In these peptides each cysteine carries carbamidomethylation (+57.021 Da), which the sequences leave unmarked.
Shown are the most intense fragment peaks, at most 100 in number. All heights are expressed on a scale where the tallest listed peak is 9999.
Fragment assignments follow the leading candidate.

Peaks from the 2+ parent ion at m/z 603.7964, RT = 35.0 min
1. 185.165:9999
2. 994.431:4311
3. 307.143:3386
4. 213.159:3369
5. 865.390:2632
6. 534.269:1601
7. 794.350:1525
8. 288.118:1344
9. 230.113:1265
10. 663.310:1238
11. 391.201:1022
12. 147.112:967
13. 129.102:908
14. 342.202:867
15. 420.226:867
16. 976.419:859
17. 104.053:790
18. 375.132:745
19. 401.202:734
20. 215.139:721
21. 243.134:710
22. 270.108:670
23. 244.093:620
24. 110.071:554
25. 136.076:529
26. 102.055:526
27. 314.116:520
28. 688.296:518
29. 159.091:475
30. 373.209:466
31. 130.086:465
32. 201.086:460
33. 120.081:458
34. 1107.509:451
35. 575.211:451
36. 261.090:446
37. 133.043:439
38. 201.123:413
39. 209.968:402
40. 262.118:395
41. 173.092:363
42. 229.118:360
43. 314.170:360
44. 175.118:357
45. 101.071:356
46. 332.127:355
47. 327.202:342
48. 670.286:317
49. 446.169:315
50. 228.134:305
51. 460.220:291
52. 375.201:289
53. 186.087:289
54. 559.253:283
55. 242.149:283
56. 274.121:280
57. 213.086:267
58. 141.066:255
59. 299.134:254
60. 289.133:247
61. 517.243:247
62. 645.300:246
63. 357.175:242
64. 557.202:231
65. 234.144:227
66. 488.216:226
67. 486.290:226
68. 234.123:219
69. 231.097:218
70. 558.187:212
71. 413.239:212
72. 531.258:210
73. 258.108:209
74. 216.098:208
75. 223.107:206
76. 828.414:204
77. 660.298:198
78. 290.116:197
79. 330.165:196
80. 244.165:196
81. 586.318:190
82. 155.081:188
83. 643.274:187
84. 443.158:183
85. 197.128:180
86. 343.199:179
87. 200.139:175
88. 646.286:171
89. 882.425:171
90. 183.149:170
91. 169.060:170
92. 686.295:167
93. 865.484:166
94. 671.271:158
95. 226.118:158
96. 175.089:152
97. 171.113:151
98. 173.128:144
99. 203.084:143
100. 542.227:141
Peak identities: none
Best candidate: no peptide assigned

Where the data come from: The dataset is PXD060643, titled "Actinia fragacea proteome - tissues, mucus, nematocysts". The sample was sourced from Actinia fragacea. Experimental condition: extract: SDT buffer protein extract, trypsin digest. Proteolysis: trypsin. Data acquired on Q Exactive HF.